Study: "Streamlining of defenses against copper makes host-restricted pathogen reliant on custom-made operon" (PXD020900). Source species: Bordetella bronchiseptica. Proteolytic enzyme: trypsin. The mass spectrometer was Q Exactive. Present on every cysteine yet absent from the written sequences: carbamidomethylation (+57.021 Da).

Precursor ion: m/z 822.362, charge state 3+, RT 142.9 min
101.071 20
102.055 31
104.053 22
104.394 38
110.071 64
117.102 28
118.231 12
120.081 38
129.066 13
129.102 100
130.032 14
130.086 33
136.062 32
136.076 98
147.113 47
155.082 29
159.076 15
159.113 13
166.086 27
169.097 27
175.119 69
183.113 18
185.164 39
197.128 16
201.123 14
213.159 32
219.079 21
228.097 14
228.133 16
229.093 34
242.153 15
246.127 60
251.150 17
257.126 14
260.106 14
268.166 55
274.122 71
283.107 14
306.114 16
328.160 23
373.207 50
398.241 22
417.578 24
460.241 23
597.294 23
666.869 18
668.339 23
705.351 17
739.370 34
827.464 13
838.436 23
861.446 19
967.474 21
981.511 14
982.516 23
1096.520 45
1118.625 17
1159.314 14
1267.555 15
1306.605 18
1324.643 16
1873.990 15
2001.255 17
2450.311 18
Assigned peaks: 147.113 = y1 | 373.207 = y3 | 460.241 = y4 | 597.294 = y5 | 668.339 = y6 | 739.370 = y7 | 838.436 = y8 | 967.474 = y9 | 1096.520 = y10 | 1324.643 = y12 | 260.106 = b2 | 129.102 = y1-H2O | 130.086 = y1-NH3 | 1306.605 = y12-H2O | 306.114 = int M[+15.9949]AS | 102.055 = imm. E | 104.053 = imm. M | 110.071 = imm. H
Peptide call: VCVM[+15.9949]ASSEGGM[+15.9949]DIEEVAAHSPEK
Conf.: 0.99
PTMs: oxidation on M4 and oxidation on M11
Chemical formula: C99H161N27O40S3
Calculated mass: 2464.0556 Da
Share of listed intensity explained: 34%
Backbone bonds with an ion: 11 of 22
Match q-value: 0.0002
From protein: Succinate--CoA ligase [ADP-forming] subunit beta (sucC, Q7WKM5)
Residues: 121-143
Protein's organism: Bordetella bronchiseptica
Residues whose order the peaks leave open: V1-C2, V3-M11, D12-I13, P21-E22